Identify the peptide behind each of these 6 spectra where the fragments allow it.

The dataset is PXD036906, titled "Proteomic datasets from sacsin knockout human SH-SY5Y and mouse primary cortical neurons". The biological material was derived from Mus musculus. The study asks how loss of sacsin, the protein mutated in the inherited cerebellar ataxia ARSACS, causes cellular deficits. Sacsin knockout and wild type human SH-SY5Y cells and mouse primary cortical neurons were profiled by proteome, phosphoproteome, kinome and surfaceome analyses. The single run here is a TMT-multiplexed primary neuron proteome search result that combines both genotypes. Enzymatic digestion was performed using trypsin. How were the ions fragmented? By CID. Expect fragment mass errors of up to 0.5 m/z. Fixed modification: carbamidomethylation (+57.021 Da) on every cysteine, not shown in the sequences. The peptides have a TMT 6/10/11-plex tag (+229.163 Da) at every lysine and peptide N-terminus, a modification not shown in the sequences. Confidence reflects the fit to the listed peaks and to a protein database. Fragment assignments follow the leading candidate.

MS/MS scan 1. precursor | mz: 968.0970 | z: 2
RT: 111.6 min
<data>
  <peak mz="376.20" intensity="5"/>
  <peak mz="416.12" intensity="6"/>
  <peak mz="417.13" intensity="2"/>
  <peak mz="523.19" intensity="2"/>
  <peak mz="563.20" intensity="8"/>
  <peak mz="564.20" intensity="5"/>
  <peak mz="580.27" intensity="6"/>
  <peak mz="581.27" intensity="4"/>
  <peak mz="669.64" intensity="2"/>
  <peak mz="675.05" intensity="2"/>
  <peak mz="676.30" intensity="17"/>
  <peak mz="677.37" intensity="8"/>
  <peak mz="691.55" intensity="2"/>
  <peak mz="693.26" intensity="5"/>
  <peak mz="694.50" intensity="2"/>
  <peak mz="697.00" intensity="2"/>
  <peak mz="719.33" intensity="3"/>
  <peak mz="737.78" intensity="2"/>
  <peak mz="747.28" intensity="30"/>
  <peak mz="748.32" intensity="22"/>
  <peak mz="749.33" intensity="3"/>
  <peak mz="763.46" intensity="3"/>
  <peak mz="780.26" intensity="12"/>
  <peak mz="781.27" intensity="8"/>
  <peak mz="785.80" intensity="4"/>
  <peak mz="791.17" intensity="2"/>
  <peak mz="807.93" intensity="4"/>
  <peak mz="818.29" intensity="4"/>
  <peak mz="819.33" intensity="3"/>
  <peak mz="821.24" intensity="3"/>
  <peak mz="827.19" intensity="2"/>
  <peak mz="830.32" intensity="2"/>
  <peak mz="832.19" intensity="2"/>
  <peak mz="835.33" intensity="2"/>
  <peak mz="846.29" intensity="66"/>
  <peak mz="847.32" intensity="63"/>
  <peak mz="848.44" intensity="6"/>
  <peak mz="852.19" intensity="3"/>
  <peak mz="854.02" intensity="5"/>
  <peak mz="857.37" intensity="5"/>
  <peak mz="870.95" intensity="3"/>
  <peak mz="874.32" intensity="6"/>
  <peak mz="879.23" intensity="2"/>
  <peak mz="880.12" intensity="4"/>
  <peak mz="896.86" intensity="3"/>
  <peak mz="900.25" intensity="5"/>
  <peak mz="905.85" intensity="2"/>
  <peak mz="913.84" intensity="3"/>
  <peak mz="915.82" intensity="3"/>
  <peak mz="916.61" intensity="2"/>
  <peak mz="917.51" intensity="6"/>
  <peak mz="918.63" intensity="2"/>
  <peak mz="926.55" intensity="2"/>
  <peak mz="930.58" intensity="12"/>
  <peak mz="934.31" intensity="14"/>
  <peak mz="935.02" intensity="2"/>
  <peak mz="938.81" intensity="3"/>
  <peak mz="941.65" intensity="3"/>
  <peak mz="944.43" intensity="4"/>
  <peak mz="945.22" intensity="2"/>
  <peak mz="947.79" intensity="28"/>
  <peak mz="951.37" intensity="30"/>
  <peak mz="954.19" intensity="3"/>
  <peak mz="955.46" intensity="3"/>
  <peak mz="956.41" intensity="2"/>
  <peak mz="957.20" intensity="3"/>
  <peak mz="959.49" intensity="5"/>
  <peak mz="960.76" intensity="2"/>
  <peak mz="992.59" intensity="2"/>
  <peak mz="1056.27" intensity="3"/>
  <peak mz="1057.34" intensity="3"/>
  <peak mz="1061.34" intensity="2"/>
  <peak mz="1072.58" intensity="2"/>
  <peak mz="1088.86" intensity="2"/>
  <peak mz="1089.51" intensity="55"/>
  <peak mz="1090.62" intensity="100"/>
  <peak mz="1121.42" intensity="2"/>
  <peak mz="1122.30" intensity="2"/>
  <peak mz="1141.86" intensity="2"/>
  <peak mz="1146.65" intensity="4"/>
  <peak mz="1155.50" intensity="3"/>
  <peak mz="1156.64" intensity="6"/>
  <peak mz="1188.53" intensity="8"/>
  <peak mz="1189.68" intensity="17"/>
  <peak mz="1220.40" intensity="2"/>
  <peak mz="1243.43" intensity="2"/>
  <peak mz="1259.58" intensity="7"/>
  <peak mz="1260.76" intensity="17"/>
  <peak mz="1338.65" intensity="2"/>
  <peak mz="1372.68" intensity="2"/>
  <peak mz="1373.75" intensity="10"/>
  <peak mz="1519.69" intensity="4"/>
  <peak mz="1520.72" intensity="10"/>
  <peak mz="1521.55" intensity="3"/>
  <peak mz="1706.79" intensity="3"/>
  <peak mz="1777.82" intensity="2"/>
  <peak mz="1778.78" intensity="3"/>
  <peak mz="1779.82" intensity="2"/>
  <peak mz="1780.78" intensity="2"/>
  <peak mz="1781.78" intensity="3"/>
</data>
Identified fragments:
376.20	y1 +K
523.19	y2 +F
580.27	y3 +G
693.26	y4 +L
780.26	y5 +S
992.59	y7 +LV
1089.51	y8 +P
1188.53	y9 +V
1259.58	y10 +A
1372.68	y11 +L
1519.69	y12 +F
416.12	b1 +W
563.20	b2 +F
747.28	b4 +LA
846.29	b5 +V
1155.50	b8 +PLV
1072.58	y8-NH3
719.33	a4
818.29	a5
676.30	b3 or y4-NH3
417.13	b1 isotope
Putative peptide: WFLAVPLVSLGFK, confident
Chemical formula: C92[13C]8H153N17[15N]2O19 | Intensity explained: 32% | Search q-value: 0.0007 | Protein match: NADH dehydrogenase [ubiquinone] 1 alpha subcomplex subunit 9, mitochondrial (Ndufa9, Q9DC69) | Residues whose order the peaks leave open: L7-V8

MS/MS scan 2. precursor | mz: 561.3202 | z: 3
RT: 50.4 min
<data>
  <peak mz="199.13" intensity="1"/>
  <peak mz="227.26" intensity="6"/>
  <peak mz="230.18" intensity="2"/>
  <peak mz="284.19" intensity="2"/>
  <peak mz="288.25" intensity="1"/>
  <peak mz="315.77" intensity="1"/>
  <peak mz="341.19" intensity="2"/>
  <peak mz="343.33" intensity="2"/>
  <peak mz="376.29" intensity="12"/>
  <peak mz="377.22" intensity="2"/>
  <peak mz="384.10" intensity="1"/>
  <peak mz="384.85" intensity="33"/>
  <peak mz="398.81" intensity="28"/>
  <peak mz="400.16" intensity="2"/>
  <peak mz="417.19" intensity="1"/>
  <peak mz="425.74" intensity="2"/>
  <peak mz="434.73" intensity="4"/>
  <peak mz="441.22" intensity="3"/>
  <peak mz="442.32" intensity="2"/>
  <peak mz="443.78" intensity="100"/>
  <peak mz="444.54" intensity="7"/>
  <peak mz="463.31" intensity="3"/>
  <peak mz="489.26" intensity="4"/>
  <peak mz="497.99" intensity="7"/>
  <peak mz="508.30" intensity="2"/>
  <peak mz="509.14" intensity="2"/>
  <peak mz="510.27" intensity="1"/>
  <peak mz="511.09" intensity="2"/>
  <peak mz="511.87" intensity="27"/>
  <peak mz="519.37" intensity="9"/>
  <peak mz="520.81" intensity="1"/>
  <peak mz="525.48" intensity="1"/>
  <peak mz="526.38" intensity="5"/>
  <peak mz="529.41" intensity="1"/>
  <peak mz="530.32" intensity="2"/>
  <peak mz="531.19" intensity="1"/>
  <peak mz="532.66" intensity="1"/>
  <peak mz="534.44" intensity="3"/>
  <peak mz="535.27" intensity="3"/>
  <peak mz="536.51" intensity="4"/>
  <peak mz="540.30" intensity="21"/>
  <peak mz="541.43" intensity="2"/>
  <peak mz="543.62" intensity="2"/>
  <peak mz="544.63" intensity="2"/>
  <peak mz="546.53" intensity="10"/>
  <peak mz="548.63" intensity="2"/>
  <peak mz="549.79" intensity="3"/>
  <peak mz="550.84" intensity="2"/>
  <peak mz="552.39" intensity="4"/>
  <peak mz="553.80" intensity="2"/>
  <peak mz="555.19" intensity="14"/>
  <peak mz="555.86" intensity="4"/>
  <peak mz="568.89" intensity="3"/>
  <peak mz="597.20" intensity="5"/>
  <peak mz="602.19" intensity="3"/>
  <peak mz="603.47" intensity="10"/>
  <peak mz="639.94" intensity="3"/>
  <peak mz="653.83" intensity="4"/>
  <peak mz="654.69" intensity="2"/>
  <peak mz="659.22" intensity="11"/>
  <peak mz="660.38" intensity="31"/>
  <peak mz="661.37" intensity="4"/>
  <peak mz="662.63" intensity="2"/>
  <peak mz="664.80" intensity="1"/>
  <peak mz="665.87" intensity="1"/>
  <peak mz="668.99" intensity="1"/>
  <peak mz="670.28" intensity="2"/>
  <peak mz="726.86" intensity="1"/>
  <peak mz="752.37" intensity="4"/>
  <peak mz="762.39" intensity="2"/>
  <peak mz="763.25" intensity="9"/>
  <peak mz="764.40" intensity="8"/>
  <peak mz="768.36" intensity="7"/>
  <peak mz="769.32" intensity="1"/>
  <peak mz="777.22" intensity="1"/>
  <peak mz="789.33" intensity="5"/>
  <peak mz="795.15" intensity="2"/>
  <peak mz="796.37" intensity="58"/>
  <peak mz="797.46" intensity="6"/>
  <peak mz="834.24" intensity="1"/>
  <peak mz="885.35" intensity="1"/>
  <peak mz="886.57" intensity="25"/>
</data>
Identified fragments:
376.29	y1 +K
489.26	y2 +L
546.53	y3 +G
603.47	y4 +G
660.38	y5 +G
789.33	y6 +E
886.57	y7 +P
443.78	y7++
602.19	b3 +IVC
659.22	b4 +G
796.37	b5 +H
398.81	b5++
511.87	b7++ +PE
540.30	b8++ +G
568.89	b9++ +G
653.83	b11++ +GL
377.22	y1 isotope
661.37	y5 isotope
797.46	b5 isotope
Putative peptide: IVCGHPEGGGLK, confident
Chemical formula: C68[13C]8H126N18[15N]2O20S | Intensity explained: 63% | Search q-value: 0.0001 | Protein match: Phospholipid-transporting ATPase ABCA1 (Abca1, P41233) | Residues whose order the peaks leave open: I1-C3

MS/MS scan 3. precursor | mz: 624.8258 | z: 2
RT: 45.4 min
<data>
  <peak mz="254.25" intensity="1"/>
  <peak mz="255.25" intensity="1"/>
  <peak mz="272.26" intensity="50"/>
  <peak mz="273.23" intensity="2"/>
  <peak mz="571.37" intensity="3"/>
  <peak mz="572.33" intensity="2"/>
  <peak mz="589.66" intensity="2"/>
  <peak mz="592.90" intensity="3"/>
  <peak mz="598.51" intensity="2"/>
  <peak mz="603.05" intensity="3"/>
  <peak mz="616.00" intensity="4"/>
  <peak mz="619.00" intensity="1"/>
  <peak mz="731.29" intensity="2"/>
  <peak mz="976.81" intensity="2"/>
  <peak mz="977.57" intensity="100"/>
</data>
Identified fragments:
272.26	y2 +PR
977.57	b7
254.25	y2-H2O
616.00	precursor-H2O++
Putative peptide: VATTEMDPR, fairly confident
Chemical formula: C49[13C]4H90N13[15N]O18S | Intensity explained: 88% | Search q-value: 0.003 | Protein match: EPM2A-interacting protein 1 (Epm2aip1, Q8VEH5) | Residues whose order the peaks leave open: V1-D7, P8-R9

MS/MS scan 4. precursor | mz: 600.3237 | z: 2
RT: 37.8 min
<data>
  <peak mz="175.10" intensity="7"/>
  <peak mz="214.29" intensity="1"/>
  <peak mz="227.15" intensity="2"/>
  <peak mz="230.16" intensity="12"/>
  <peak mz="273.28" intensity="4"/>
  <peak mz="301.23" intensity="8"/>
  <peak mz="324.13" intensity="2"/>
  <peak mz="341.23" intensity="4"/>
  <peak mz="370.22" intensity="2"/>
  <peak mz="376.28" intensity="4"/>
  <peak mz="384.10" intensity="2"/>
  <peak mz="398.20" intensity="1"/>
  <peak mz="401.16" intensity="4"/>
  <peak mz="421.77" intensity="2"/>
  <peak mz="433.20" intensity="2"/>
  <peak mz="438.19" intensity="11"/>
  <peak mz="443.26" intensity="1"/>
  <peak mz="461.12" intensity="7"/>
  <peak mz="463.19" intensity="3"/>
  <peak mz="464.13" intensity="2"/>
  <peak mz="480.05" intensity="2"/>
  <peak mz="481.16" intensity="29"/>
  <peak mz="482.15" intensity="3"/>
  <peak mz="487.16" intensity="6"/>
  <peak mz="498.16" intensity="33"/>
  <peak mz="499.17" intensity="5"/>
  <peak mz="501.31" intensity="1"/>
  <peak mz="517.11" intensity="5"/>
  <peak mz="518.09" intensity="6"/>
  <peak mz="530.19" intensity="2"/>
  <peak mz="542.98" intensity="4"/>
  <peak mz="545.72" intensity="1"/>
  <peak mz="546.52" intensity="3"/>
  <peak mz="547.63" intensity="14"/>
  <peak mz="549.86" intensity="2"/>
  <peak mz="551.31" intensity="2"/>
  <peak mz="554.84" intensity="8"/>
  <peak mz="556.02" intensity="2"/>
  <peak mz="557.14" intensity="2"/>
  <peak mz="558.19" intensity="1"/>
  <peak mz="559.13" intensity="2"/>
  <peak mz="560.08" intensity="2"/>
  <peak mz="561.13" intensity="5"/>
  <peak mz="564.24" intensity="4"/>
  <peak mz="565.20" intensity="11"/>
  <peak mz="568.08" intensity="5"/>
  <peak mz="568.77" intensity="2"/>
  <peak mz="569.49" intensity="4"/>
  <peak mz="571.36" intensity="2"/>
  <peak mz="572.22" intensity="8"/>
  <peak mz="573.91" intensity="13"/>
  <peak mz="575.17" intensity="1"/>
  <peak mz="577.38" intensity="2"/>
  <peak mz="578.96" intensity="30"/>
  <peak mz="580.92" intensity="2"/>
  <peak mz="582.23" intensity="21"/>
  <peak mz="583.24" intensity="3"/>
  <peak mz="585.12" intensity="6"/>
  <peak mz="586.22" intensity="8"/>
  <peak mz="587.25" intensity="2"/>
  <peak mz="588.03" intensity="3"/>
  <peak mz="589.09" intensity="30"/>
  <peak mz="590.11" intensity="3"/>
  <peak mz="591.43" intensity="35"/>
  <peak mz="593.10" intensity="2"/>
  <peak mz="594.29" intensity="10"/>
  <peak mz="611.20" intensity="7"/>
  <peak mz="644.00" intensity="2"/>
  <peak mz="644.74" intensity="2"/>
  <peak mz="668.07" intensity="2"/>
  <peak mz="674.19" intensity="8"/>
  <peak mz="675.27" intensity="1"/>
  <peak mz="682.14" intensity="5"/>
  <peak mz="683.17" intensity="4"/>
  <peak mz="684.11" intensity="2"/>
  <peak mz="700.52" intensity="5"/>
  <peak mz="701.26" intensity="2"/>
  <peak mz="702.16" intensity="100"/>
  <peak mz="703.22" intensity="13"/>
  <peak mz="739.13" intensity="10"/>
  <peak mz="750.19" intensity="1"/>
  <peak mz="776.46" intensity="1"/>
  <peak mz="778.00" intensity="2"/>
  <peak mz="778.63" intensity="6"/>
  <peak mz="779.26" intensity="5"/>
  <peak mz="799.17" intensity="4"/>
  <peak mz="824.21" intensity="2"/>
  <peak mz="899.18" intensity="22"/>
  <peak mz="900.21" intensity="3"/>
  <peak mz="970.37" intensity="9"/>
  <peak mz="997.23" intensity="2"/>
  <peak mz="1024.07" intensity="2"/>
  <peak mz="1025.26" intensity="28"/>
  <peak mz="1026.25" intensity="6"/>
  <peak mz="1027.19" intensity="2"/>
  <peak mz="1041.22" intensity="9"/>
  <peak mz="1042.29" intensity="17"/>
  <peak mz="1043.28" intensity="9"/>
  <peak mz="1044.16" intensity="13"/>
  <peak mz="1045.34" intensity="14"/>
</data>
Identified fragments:
175.10	y1 +R
401.16	y3 +PE
498.16	y4 +P
611.20	y5 +L
682.14	y6 +A
739.13	y7 +G
899.18	y8 +C
301.23	b1 +A
461.12	b2 +C
518.09	b3 +G
589.09	b4 +A
702.16	b5 +L
799.17	b6 +P
1025.26	b8 +PE
481.16	y4-NH3
593.10	y5-H2O
561.13	a4
674.19	a5
591.43	precursor-H2O++
482.15	y4-NH3 isotope
499.17	y4 isotope
590.11	b4 isotope
703.22	b5 isotope
900.21	y8 isotope
1026.25	b8 isotope
Putative peptide: ACGALPPER, confident
Chemical formula: C48[13C]4H87N14[15N]O15S | Intensity explained: 51% | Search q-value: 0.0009 | Protein match: Solute carrier family 12 member 9 (Slc12a9, Q99MR3) | Residues whose order the peaks leave open: P7-E8

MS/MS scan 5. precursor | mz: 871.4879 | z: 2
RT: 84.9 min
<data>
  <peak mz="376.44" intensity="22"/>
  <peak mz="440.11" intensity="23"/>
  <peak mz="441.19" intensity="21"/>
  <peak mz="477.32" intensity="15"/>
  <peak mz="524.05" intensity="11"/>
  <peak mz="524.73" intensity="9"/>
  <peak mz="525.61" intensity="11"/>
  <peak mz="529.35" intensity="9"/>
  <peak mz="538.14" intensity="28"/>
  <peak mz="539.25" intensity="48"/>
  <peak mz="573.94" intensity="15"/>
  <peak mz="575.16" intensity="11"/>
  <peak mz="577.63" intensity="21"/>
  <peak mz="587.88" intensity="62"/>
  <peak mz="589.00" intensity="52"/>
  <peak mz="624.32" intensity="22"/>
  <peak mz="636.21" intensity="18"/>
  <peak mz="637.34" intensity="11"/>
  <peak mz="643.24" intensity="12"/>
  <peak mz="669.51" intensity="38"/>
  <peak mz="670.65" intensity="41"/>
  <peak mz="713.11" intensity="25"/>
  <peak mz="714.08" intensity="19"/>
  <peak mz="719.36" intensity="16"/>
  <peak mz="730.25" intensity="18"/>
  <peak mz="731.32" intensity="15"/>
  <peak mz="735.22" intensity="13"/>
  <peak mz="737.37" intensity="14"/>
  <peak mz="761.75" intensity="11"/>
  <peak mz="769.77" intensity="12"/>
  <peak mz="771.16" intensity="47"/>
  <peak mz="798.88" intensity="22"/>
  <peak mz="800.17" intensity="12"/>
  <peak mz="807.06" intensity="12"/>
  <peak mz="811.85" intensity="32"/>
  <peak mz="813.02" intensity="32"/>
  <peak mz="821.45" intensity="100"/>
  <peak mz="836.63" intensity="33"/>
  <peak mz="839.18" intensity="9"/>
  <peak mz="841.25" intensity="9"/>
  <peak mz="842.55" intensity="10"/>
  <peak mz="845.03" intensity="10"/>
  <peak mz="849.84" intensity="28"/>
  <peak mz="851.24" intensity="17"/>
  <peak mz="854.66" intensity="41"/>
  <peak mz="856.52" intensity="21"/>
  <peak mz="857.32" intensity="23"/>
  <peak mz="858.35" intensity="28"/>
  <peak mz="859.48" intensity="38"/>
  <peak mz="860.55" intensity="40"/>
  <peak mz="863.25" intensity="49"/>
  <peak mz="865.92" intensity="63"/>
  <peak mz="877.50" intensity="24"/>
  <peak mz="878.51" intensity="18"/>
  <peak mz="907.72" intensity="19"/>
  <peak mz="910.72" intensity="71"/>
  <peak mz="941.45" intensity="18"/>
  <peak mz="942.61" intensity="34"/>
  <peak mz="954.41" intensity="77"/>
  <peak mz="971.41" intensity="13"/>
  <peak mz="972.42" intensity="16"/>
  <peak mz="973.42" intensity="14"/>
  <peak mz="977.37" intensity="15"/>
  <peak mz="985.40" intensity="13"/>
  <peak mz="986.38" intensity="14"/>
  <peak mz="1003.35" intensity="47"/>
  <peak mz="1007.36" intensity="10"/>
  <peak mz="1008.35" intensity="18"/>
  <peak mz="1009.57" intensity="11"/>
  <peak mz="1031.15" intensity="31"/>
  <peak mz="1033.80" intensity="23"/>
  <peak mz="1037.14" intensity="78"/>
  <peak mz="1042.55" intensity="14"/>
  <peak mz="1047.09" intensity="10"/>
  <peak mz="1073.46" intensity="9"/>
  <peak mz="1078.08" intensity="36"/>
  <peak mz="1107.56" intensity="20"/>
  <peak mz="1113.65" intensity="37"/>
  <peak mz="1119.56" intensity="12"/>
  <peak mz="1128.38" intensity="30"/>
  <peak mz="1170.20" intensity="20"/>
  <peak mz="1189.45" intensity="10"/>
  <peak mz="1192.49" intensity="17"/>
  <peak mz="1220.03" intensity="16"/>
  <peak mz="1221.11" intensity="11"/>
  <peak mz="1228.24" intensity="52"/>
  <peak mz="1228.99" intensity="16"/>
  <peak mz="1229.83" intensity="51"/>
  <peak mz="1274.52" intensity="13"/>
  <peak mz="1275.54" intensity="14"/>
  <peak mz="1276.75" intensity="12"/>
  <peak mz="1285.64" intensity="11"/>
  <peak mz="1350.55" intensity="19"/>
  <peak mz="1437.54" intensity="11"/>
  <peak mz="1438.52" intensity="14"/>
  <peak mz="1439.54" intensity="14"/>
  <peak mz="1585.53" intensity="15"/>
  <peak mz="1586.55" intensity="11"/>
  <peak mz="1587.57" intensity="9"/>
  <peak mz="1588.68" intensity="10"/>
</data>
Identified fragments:
636.21	b3 +YNE
735.22	b4 +V
836.63	b5 +T
1008.35	b7 +AT
Putative peptide: YNEVTATYLLLGR, tentative; QRSRVSEMYK, doubtful

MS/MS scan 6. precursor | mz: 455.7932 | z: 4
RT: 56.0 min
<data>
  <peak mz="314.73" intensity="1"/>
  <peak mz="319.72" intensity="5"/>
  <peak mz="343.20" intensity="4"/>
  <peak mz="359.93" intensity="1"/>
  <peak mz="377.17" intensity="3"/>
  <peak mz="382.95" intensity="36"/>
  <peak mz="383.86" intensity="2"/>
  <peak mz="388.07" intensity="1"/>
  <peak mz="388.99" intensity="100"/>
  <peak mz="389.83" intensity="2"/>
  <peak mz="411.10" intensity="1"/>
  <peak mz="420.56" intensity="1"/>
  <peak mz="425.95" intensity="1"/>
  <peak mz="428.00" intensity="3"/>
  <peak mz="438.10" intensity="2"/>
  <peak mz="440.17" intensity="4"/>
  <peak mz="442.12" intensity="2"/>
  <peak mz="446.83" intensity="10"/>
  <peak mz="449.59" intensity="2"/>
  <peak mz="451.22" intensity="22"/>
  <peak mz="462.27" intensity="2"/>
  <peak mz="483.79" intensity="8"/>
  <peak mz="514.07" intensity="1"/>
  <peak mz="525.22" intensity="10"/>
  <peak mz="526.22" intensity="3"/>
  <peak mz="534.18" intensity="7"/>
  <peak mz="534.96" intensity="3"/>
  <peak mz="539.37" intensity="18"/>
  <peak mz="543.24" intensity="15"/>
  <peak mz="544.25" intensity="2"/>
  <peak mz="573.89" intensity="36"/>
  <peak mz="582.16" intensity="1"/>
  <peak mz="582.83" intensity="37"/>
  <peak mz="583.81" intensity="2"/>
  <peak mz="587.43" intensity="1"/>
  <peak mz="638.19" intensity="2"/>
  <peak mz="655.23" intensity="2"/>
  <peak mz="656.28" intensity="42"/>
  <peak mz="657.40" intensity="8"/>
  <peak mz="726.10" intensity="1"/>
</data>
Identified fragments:
440.17	y5++
483.79	y6++ +S
534.18	y7++ +T
582.83	y8++ +P
388.99	y8+++
343.20	b1 +L
543.24	b3 +LS
656.28	b4 +L
573.89	y8-H2O++
525.22	b3-H2O or y7-H2O++
451.22	precursor-H2O++++
544.25	b3 isotope
657.40	b4 isotope
Putative peptide: LLSLPTSLRPHK, confident
Chemical formula: C78[13C]8H148N20[15N]2O20 | Intensity explained: 73% | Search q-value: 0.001 | Protein match: Trafficking protein particle complex subunit 9 (Trappc9, Q3U0M1) | Residues whose order the peaks leave open: L2-S3, L8-K12